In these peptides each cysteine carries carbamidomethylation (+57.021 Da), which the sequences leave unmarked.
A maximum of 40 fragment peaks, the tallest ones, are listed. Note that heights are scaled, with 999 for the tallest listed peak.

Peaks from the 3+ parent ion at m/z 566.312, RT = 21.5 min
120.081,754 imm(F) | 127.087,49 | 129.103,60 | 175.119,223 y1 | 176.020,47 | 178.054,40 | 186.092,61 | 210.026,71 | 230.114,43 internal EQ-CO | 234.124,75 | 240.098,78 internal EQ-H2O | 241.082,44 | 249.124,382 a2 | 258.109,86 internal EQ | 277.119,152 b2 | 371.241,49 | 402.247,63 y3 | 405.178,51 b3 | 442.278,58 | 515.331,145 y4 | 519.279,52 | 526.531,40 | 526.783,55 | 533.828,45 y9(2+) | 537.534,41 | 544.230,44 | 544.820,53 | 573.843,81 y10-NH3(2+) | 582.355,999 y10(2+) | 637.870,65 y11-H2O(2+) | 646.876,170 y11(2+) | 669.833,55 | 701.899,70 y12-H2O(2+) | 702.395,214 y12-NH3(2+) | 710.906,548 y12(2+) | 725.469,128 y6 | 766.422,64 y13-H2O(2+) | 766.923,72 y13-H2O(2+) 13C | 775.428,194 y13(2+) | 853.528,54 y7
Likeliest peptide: FEQEPGRQPIIVQR
Match probability: 0.99
Calculated mass: 1695.9057 Da | Bonds covered: 10 of 13 | From protein: Uncharacterized ATPase, AAA family (NITINOP_1616, A0A0S4KS65) | Position in protein: 166-179 | Organism: Candidatus Nitrospira

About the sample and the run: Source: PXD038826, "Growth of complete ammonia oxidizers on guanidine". Sample: Candidatus Nitrospira inopinata. The digest was prepared with trypsin. Precursors were fragmented using HCD; instrument: Q Exactive HF.